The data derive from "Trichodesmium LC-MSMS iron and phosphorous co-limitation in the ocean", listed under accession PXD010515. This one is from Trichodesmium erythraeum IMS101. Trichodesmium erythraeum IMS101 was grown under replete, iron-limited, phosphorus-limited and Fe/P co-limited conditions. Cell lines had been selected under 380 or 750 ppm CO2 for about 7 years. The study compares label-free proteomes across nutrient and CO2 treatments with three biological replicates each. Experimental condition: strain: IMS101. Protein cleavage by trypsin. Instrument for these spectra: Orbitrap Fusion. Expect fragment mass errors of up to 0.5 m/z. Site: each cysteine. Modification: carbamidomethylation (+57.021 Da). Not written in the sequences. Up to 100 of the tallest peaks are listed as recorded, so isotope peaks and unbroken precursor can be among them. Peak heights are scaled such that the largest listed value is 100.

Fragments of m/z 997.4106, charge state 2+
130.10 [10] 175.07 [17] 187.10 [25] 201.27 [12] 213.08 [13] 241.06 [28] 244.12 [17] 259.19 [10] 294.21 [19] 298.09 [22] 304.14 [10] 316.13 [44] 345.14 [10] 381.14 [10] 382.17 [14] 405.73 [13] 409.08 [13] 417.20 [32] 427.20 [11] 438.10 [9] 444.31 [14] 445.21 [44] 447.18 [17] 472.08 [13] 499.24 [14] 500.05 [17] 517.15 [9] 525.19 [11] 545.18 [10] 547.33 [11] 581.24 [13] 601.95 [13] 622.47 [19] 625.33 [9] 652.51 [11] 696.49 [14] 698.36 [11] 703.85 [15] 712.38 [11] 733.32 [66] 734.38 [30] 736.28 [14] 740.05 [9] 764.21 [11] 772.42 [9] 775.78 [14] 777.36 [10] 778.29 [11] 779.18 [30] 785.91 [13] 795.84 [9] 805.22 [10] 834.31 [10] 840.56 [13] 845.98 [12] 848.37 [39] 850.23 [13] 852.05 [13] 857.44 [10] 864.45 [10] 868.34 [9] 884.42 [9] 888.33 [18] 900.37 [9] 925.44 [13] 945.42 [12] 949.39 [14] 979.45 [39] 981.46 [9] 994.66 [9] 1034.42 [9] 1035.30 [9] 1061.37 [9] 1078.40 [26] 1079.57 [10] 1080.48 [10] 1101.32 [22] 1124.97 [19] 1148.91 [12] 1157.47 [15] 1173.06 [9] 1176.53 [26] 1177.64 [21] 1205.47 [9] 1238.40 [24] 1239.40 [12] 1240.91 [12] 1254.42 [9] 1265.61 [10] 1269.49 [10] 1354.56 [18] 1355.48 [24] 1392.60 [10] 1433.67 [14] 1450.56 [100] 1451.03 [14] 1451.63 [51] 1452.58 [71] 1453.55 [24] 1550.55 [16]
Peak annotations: 175.07 -> y1 | 187.10 -> b2 | 298.09 -> b3-H2O | 304.14 -> y2 | 316.13 -> b3 | 417.20 -> y3 | 427.20 -> b4-H2O | 445.21 -> b4 | 733.32 -> y6 | 734.38 -> y6 13C | 848.37 -> y7 | 888.33 -> a8 | 979.45 -> y8 | 1078.40 -> y9 | 1079.57 -> y9 13C | 1238.40 -> y10 | 1239.40 -> y10 13C | 1450.56 -> y12
Ranking:
1. EGEEVPDCVMDSNDLER (confidence 99%)
Molecular formula: C78H124N22O35S2
Theoretical neutral mass: 1992.8041 Da
Share of listed intensity explained: 33%
Bond coverage: 12 of 16
Protein match: Large ribosomal subunit assembly factor BipA (bipA, Q10WE5)
Residues: 34-50
Precursor neutral mass: 1992.807 Da
Stretches of unproven order: E1-G2, P6-D7, S12-D14